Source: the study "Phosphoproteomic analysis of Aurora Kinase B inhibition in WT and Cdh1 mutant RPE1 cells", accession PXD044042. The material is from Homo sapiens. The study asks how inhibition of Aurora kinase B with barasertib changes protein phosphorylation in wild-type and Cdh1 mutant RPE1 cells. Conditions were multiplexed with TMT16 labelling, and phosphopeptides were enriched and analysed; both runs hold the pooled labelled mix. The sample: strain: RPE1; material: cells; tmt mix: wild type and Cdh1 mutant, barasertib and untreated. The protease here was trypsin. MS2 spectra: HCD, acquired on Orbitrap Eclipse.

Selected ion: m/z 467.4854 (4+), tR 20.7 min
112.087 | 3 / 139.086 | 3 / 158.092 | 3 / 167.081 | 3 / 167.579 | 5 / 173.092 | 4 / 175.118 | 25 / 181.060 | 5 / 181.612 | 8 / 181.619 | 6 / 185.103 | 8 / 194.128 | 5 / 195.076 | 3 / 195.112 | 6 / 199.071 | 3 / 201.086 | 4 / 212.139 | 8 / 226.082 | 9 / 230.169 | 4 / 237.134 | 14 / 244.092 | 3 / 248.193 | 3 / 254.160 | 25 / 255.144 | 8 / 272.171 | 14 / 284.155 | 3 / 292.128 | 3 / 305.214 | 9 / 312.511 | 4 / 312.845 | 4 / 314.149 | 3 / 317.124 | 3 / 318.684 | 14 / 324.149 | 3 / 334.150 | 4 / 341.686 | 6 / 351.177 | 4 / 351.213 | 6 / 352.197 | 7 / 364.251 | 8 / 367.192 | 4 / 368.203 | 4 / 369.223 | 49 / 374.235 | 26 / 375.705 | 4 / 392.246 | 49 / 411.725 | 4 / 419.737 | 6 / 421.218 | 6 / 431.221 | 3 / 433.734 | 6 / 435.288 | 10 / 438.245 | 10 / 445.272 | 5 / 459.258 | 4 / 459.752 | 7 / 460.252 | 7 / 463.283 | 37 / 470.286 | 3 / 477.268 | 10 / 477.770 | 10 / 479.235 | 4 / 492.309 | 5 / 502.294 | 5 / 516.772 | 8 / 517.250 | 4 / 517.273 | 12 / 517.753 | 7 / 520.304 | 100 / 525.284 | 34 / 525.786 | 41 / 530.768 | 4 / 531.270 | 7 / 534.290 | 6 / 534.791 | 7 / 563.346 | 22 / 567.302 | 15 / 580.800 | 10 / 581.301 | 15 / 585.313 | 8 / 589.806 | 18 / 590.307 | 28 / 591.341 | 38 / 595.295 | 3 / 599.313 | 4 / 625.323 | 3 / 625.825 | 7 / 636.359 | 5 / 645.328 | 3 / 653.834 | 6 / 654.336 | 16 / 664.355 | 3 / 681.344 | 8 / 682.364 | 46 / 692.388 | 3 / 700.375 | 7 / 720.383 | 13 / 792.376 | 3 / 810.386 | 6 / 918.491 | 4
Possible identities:
- (tmtpro)-SAGAENPRPFS(ph)PPR (prob. 0.99)
Formula: C72[13C]7H125N22[15N]2O26P
Monoisotopic mass: 1865.9110 Da
Mass error: +0.8 ppm
Organism: Homo sapiens
Measured neutral mass: 1865.912 Da
Residues the ladder does not order: P7-S11
Annotated peaks:
112.087: imm. R-NH3
158.092: y1-NH3
173.092: int. AE-CO
175.118: y1
195.112: int. PP
201.086: int. AE
226.082: int. EN-H2O
244.092: int. EN
254.160: y2-H2O
255.144: y2-NH3
272.171: y2
305.214: intact tag
341.686: y6-H3PO4 2+
351.213: y3-H2O
352.197: y3-NH3
364.251: a1
368.203: int. NPR
369.223: y3
392.246: b1
419.737: y7-H3PO4 2+
435.288: a2
438.245: y4-H3PO4
445.272: b2-H2O
463.283: b2
492.309: a3
502.294: b3-H2O
517.250: y8 2+
520.304: b3
525.284: y9-H3PO4 2+
525.786: y9-H3PO4 2+ 13C
563.346: a4
585.313: y5-H3PO4
589.806: y10-H3PO4 2+
591.341: b4
625.323: y11-H3PO4 2+
653.834: y12-H3PO4 2+
682.364: y6-H3PO4
692.388: a5
720.383: b5